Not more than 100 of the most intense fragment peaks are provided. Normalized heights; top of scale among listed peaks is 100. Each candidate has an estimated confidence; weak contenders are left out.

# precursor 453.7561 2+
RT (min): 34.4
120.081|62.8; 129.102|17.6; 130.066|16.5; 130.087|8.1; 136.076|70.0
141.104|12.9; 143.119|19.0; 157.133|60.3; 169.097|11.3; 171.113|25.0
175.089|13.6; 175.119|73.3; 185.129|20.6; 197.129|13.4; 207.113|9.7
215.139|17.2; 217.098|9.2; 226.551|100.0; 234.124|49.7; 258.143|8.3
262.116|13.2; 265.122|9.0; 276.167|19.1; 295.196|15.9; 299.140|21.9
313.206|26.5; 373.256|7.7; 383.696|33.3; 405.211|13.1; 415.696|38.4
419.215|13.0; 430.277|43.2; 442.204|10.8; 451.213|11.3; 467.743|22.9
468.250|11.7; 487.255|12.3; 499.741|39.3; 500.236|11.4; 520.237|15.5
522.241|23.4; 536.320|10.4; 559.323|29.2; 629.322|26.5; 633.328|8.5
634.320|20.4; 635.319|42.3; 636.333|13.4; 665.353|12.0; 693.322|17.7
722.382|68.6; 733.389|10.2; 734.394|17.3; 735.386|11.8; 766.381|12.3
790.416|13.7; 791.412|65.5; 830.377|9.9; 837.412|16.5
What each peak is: 175.119 -> y1 +R; 373.256 -> y3 +VV; 430.277 -> y4 +G; 559.323 -> y5 +E; 722.382 -> y6 +Y; 185.129 -> b2 +AL; 633.328 -> b6; 157.133 -> a2; 136.076 -> imm. Y
Peptide: ALYEGVVR (almost certain)
Calculated mass: 905.4971 Da
Measured neutral mass: 905.498 Da

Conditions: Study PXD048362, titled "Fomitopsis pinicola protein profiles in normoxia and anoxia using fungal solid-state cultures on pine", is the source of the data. The sample was obtained from Fomitopsis pinicola. Enzymatic digestion was performed using trypsin. Note that the instrument was Orbitrap Exploris 480.